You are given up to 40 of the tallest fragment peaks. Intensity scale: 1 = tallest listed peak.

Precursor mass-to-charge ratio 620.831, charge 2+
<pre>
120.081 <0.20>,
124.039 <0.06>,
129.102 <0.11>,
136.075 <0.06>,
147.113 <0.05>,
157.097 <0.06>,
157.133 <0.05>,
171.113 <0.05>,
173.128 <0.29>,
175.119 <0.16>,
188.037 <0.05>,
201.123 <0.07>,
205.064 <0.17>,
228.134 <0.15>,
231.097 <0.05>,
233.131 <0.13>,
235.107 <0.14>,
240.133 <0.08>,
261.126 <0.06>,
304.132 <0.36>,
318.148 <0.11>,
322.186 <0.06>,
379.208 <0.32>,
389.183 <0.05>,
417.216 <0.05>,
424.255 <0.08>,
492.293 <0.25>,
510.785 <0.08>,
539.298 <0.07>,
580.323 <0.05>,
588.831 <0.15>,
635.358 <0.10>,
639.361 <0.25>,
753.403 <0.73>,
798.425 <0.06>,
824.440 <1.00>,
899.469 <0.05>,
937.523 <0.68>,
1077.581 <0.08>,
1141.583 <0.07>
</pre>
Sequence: VGM[Oxidation]LANFLGFR
Reliability: almost certain
Modifications: oxidation on M3
Formula: C57H89N15O14S
Measured neutral mass: 1239.647 Da
Order not fixed by the main ion series: none
Fragment assignments:
120.081	imm. F
129.102	a(2)
157.097	b(2)
171.113	LG internal
175.119	y(1)
205.064	GM[Oxidation] internal
233.131	M[Oxidation]L-CO internal
240.133	b(3)-CH4SO
261.126	M[Oxidation]L internal
304.132	b(3)
318.148	GM[Oxidation]L internal
322.186	y(2)
379.208	y(3)
389.183	GM[Oxidation]LA internal
417.216	b(4)
424.255	b(5)-CH4SO
492.293	y(4)
588.831	precursor-CH4SO++
639.361	y(5)
753.403	y(6)
824.440	y(7)
937.523	y(8)
1077.581	y(10)-CH4SO
1141.583	y(10)

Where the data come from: Species of origin: Homo sapiens. The data were collected using HCD fragmentation.